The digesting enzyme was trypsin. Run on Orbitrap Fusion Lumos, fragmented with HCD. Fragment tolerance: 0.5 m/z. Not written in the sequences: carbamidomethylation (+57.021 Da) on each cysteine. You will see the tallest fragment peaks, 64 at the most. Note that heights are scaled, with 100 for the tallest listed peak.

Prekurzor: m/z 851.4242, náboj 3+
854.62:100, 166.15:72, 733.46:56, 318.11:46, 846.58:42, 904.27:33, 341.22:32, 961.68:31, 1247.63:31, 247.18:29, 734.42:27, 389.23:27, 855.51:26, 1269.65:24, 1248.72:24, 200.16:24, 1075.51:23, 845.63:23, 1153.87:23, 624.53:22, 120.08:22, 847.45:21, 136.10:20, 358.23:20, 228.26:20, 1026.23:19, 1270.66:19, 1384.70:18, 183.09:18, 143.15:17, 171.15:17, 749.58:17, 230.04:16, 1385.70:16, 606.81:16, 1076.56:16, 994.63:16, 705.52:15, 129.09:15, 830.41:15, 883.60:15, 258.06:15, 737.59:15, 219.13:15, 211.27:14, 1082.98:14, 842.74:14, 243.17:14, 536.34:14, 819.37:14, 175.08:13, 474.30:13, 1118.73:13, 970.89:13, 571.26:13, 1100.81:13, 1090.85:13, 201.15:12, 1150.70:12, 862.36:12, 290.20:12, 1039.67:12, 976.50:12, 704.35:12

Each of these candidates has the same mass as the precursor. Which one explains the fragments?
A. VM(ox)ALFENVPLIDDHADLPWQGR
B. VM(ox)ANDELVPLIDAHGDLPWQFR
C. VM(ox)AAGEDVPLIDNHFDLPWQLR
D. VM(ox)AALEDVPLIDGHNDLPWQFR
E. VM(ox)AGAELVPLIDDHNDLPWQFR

Answer: D (VM(ox)AALEDVPLIDGHNDLPWQFR). b and y ions with a match: 4 for A, 7 for B, 7 for C, 18 for D and 10 for E.

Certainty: 99%
Fragment ions: {"120.08": "immonium F", "175.08": "y1", "219.13": "a2", "247.18": "b2", "290.20": "a3", "318.11": "b3", "389.23": "b4", "474.30": "a5", "606.81": "y9++", "733.46": "y5", "734.42": "y5 isotope", "749.58": "y12++", "846.58": "y6", "847.45": "y6 isotope", "854.62": "y14++", "904.27": "y15++", "961.68": "y7 or y16++", "1026.23": "y17++", "1075.51": "y8", "1076.56": "y8 isotope", "1082.98": "y18++", "1150.70": "b11-H2O", "1153.87": "y20++", "1269.65": "y10", "1270.66": "y10 isotope", "1384.70": "y11", "1385.70": "y11 isotope"}